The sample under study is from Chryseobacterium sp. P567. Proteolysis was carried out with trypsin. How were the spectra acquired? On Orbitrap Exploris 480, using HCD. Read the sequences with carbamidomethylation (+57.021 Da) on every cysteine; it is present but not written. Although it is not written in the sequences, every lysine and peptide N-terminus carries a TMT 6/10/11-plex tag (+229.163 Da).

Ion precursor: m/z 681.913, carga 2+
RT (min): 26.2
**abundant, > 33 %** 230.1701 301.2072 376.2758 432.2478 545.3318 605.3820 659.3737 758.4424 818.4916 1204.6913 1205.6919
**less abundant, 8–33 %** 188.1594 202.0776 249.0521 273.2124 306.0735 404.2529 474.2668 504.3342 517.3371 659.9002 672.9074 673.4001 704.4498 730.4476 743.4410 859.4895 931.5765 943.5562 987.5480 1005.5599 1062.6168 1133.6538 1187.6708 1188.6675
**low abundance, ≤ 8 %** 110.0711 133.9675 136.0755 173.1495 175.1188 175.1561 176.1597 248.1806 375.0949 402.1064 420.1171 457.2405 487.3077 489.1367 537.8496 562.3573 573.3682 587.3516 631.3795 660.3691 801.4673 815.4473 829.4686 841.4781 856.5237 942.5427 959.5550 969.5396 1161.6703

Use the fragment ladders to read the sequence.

Precursor at m/z 681.913 and 2+, hence neutral mass 1361.811 Da.

y ladder (C-terminus first), start = water + proton (19.018):
y1 376.2758: +357.2580 = K(+229.16)
y2 504.3342: +128.0584 = Q
y3 605.3820: +101.0478 = T
y4 704.4498: +99.0678 = V
y5 818.4916: +114.0418 = N
y6 931.5765: +113.0849 = L/I
y7 1062.6168: +131.0403 = M
How far from the last y ion to MH+? 300.20 = A with the terminal +229.16

The b-ion series, read from the N-terminus, with a start of 1.007 (one proton):
b1 301.2072: +300.1999 = A with the terminal +229.16
b2 432.2478: +131.0406 = M
b3 545.3318: +113.0840 = L/I
b4 659.3737: +114.0419 = N
b5 758.4424: +99.0687 = V
b6 859.4895: +101.0471 = T
b7 987.5480: +128.0585 = Q
From the final b ion to the whole peptide (MH+ minus water): 357.26 = K(+229.16)

AMINVTQK is the matched peptide, and its calculated mass is 1361.811 Da. The ladders do not distinguish L from I.

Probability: 99%
Annotation: [(376.2758, "y1 +K"), (504.3342, "y2 +Q"), (605.3820, "y3 +T"), (704.4498, "y4 +V"), (818.4916, "y5 +N"), (931.5765, "y6 +I"), (1062.6168, "y7 +M"), (301.2072, "b1 +A"), (432.2478, "b2 +M"), (545.3318, "b3 +I"), (659.3737, "b4 +N"), (758.4424, "b5 +V"), (859.4895, "b6 +T"), (987.5480, "b7 +Q"), (487.3077, "y2-NH3"), (801.4673, "y5-NH3"), (841.4781, "b6-H2O"), (969.5396, "b7-H2O"), (273.2124, "a1"), (404.2529, "a2"), (517.3371, "a3"), (631.3795, "a4"), (730.4476, "a5"), (959.5550, "a7"), (672.9074, "precursor-H2O 2+"), (673.4001, "precursor-NH3 2+"), (230.1701, "intact tag")]